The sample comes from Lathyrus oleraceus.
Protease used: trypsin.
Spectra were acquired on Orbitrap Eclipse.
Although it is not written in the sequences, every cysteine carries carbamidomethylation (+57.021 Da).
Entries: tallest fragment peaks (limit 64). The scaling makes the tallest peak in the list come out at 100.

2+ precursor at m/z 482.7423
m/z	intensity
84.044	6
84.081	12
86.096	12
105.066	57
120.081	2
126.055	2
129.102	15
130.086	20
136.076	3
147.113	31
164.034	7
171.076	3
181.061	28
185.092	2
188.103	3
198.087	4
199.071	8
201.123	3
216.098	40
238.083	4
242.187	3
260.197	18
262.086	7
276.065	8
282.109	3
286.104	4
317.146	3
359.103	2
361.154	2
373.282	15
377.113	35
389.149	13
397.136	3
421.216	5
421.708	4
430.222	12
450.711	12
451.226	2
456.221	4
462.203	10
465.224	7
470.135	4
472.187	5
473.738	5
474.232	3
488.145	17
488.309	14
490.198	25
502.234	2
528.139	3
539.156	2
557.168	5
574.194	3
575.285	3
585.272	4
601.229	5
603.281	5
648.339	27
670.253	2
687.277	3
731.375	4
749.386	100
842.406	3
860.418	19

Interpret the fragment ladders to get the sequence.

A neutral mass of 963.470 Da follows from the precursor at m/z 482.7423 with charge 2+.

y ladder (C-terminus first), start = water + proton (19.018):
y1 147.113: +128.095 = K
y2 260.197: +113.084 = L/I
y3 373.282: +113.085 = L/I
y4 488.309: +115.027 = D
y5 648.339: +160.030 = C(+57.02)
y6 749.386: +101.047 = T
Gap from the last y ion to MH+: 215.09 = a gap (could be N + T, or Q + S, in either order)

The b series goes from the N-terminus, and its starting value is a proton (1.007):
b2 216.098: +215.091 = a gap (could be N + T, or Q + S, in either order)
b3 317.146: +101.048 = T

What the steps support is {215.091}TCDLLK; they leave the rest open. L is written for L/I.

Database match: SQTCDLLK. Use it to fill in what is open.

Gap 215.091 -> SQ (215.091)
The peptide's calculated mass is 963.470 Da.

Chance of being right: 0.99
Fragment matches: y1 147.113, y2 260.197, y3 373.282, y4 488.309, y5 648.339, y6 749.386, b2 216.098, b3 317.146, y1-H2O 129.102, y1-NH3 130.086, y2-H2O 242.187, y6-H2O 731.375, y7-NH3 860.418, y7-H2O++ 430.222, b2-H2O 198.087, b2-NH3 199.071, b5-H2O 574.194, b6-H2O 687.277, a2 188.103, p-H2O++ 473.738, p-NH3++ 474.232, TC internal 262.086, CD internal 276.065, TCD-H2O internal 359.103, TCD internal 377.113, CDL internal 389.149, TCDL internal 490.198, CDLL internal 502.234, immonium Q-NH3 84.044, immonium K-NH3 84.081, immonium L/I 86.096